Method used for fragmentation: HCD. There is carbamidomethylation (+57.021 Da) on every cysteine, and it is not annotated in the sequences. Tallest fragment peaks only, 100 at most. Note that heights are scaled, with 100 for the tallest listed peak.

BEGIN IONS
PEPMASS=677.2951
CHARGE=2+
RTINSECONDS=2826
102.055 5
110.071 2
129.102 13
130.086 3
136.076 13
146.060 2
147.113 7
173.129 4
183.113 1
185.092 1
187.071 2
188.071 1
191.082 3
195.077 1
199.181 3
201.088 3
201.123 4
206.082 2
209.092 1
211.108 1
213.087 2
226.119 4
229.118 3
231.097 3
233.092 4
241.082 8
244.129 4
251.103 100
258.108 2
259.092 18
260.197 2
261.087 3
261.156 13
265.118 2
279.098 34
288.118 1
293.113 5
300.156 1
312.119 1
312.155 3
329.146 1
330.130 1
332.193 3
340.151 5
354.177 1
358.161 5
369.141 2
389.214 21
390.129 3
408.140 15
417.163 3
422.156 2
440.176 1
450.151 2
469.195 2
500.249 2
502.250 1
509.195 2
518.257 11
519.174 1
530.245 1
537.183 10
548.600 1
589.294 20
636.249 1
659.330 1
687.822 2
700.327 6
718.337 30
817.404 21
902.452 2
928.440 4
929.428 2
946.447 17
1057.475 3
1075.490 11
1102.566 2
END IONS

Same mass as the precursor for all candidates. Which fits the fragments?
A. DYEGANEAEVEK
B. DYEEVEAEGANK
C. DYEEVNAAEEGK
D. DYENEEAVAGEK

Best fit: B

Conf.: almost certain, 99%
Peak annotations: 251.103 is a2; 279.098 is b2; 718.337 is y7; 817.404 is y8; 389.214 is y4; 589.294 is y6; 259.092 is int. EE; 946.447 is y9; 408.140 is b3; 261.156 is y2; 136.076 is immonium Y; 129.102 is y1-H2O; 518.257 is y5; 1075.490 is y10; 537.183 is b4; 241.082 is int. EE-H2O; 147.113 is y1; 700.327 is y7-H2O; 293.113 is int. YE; 340.151 is int. EEV-H2O; 102.055 is immonium E; 358.161 is int. EEV; 201.123 is int. EV-CO; 244.129 is y2-NH3; 928.440 is y9-H2O; 261.087 is b2-H2O; 130.086 is y1-NH3; 229.118 is int. EV; 332.193 is y3; 231.097 is int. EE-CO; 1057.475 is y10-H2O; 201.088 is int. EA; 390.129 is b3-H2O; 422.156 is int. YEE; 258.108 is int. AEG; 265.118 is int. YE-CO; 500.249 is y5-H2O; 187.071 is int. EG; 929.428 is y9-NH3; 211.108 is int. EV-H2O; 519.174 is b4-H2O; 330.130 is int. EAE; 312.119 is int. EAE-H2O; 636.249 is b5; 300.156 is int. VEA; 329.146 is int. AEGA